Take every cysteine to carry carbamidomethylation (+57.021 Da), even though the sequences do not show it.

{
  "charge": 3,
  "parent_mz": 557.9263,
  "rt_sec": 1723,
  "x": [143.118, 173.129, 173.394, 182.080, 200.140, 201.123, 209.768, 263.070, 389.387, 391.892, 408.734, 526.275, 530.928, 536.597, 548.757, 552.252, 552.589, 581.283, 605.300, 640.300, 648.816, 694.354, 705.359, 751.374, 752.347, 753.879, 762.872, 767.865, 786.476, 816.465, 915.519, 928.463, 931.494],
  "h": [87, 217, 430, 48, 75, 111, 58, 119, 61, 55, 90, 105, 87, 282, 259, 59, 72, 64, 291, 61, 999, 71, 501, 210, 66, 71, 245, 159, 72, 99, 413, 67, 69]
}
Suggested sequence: M[Oxidation]DLSLSSEAEDFRR, probability 90%
Modifications: oxidation on M1 | Elemental formula: C68H110N20O27S | Precursor error: +0.0 ppm | Bond coverage: 5 of 13 | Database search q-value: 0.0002 | Source protein: Acryloyl-CoA reductase (NADH) (acrC, A0A0D8FYG6) | Measured neutral mass: 1670.757 Da | Stretches of unproven order: S6-R14
Fragment matches:
173.129 → int LS-CO
201.123 → int LS
263.070 → b2
536.597 → precursor-CH4SO^3+
548.757 → y9^2+
552.252 → precursor-NH3^3+
552.589 → precursor-NH3^3+ 13C
605.300 → y10^2+
640.300 → y11-NH3^2+
648.816 → y11^2+
705.359 → y12^2+
762.872 → y13^2+

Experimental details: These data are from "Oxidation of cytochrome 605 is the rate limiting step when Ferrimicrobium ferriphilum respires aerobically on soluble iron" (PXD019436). Material from Ferrimicrobium acidiphilum DSM 19497 was analysed. Conditions of this sample: run type: fraction series; strain: DSM 19497; material: cells; fraction: basic reverse phase fraction 07. The proteins had been digested by trypsin. For these measurements the instrument was Orbitrap Fusion and fragmentation was done by HCD.